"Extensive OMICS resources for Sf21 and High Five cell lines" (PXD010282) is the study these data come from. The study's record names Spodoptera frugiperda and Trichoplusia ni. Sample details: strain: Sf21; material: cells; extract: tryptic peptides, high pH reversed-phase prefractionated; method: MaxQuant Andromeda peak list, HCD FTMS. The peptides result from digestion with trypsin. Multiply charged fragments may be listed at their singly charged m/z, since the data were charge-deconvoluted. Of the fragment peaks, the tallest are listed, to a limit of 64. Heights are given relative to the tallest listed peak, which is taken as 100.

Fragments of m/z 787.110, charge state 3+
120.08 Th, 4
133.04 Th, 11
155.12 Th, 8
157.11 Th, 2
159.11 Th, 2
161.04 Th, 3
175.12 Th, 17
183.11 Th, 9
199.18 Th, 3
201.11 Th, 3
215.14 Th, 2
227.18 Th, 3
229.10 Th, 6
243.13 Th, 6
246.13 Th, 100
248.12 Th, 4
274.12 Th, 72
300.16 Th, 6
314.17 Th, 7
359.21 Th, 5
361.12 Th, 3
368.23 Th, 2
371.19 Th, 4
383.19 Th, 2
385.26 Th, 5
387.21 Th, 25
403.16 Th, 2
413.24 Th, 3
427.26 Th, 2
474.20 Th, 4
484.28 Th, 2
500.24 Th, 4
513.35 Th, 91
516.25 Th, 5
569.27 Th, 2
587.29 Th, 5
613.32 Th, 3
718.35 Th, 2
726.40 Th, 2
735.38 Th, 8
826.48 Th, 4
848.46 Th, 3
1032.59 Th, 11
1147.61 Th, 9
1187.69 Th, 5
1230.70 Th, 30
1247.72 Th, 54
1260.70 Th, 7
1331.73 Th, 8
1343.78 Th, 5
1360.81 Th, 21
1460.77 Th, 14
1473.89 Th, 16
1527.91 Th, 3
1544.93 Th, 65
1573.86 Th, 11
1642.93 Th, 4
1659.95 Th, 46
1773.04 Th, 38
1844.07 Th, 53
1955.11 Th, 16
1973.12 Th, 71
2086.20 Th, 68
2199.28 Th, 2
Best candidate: C[+57.0215]LIEALDAILPPARPTDKPLR
Assignment confidence: 99%
Formula: C105H179N29O30S
Monoisotopic mass: 2358.3093 Da
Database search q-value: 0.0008
Marked peaks:
120.08 Th, 4 [none]
133.04 Th, 11 [a1]
155.12 Th, 8 [none]
157.11 Th, 2 [y1-18]
159.11 Th, 2 [none]
161.04 Th, 3 [none]
175.12 Th, 17 [y1]
183.11 Th, 9 [none]
199.18 Th, 3 [int(LI-28)]
201.11 Th, 3 [none]
215.14 Th, 2 [int(IE-28)]
227.18 Th, 3 [int(LI)]
229.10 Th, 6 [none]
243.13 Th, 6 [int(IE)]
246.13 Th, 100 [a2]
248.12 Th, 4 [none]
274.12 Th, 72 [b2]
300.16 Th, 6 [int(ALD)]
314.17 Th, 7 [int(IEA)]
359.21 Th, 5 [a3]
361.12 Th, 3 [none]
368.23 Th, 2 [y3-17]
371.19 Th, 4 [int(ALDA)]
383.19 Th, 2 [none]
385.26 Th, 5 [y3]
387.21 Th, 25 [b3]
403.16 Th, 2 [none]
413.24 Th, 3 [int(LDAI)]
427.26 Th, 2 [int(LIEA)]
474.20 Th, 4 [none]
484.28 Th, 2 [none]
500.24 Th, 4 [none]
513.35 Th, 91 [y4]
516.25 Th, 5 [b4]
569.27 Th, 2 [b5-18]
587.29 Th, 5 [b5]
613.32 Th, 3 [none]
718.35 Th, 2 [none]
726.40 Th, 2 [none]
735.38 Th, 8 [none]
826.48 Th, 4 [y7]
848.46 Th, 3 [none]
1032.59 Th, 11 [none]
1147.61 Th, 9 [none]
1187.69 Th, 5 [none]
1230.70 Th, 30 [y11-17]
1247.72 Th, 54 [y11]
1260.70 Th, 7 [none]
1331.73 Th, 8 [none]
1343.78 Th, 5 [y12-17]
1360.81 Th, 21 [y12]
1460.77 Th, 14 [none]
1473.89 Th, 16 [y13]
1527.91 Th, 3 [y14-17]
1544.93 Th, 65 [y14]
1573.86 Th, 11 [none]
1642.93 Th, 4 [y15-17]
1659.95 Th, 46 [y15]
1773.04 Th, 38 [y16]
1844.07 Th, 53 [y17]
1955.11 Th, 16 [y18-18]
1973.12 Th, 71 [y18]
2086.20 Th, 68 [y19]
2199.28 Th, 2 [y20]